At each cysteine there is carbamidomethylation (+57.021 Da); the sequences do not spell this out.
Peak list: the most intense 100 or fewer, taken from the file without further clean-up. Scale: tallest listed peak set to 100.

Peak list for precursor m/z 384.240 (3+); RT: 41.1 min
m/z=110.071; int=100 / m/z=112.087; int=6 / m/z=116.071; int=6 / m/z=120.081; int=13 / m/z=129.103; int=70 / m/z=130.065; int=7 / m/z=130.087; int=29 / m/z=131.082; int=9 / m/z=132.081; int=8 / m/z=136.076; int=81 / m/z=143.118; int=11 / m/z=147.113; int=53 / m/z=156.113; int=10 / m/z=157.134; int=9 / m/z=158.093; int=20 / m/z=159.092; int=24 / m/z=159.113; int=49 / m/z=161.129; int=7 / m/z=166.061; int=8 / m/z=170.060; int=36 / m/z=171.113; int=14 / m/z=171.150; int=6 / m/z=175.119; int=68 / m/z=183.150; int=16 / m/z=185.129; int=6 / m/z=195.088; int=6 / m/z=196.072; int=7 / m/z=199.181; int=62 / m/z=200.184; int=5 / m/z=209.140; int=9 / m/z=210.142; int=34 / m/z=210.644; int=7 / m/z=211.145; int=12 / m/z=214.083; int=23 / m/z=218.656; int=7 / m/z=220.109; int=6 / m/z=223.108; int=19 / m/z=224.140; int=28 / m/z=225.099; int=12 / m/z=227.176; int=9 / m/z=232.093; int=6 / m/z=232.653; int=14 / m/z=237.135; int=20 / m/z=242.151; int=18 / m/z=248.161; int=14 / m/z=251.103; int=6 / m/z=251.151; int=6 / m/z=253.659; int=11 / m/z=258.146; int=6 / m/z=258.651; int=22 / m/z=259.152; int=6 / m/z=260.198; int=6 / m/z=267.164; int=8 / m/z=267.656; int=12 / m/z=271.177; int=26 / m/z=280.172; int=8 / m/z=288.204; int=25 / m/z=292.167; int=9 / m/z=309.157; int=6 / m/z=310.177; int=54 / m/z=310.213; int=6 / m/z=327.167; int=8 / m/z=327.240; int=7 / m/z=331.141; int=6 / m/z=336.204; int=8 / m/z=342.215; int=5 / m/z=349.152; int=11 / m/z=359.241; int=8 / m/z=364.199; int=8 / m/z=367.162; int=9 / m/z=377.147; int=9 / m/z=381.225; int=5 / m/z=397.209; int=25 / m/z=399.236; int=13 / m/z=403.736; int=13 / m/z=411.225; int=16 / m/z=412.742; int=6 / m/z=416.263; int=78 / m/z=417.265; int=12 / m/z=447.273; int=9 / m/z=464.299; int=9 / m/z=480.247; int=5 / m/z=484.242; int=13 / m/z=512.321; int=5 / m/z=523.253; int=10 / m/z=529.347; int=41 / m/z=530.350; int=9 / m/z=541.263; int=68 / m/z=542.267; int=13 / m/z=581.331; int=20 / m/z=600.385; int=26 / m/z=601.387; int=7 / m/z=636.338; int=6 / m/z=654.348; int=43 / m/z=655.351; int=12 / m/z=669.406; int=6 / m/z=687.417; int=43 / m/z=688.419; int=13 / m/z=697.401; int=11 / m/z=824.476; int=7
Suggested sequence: KVVHSALGALR, confident
Chemical formula: C51H91N17O13
Bonds covered: 8 of 10
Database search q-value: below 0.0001
Taxon: Fusobacterium nucleatum
Neutral mass: 1149.698 Da
Explained peaks: 110.07 (H immonium); 112.09 (R-NH3 immonium); 158.09 (y1-NH3); 175.12 (y1); 224.14 (b4-NH3++); 232.65 (b4++); 242.15 (internal-ALG); 267.16 (b5-H2O++); 267.66 (b5-NH3++); 271.18 (y2-NH3); 288.20 (y2); 310.21 (b3-NH3); 327.24 (b3); 336.20 (internal-VVH); 342.22 (y3-NH3); 359.24 (y3); 399.24 (y4-NH3); 403.74 (y8-H2O++); 412.74 (y8++); 416.26 (y4); 417.27 (y4 isotope); 447.27 (b4-NH3); 464.30 (b4); 512.32 (y5-NH3); 529.35 (y5); 530.35 (y5 isotope); 600.39 (y6); 601.39 (y6 isotope); 669.41 (y7-H2O); 687.42 (y7); 688.42 (y7 isotope); 824.48 (y8)

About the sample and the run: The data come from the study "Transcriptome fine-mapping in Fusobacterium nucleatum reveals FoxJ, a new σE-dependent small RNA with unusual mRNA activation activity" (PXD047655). The biological material was derived from Fusobacterium nucleatum subsp. nucleatum ATCC 23726. Recorded for this sample: strain: ATCC 23726; material: cells; genome: NZ_CP028109.1. Proteolytic enzyme: trypsin. The spectra come from Orbitrap Fusion, and fragmentation was by HCD.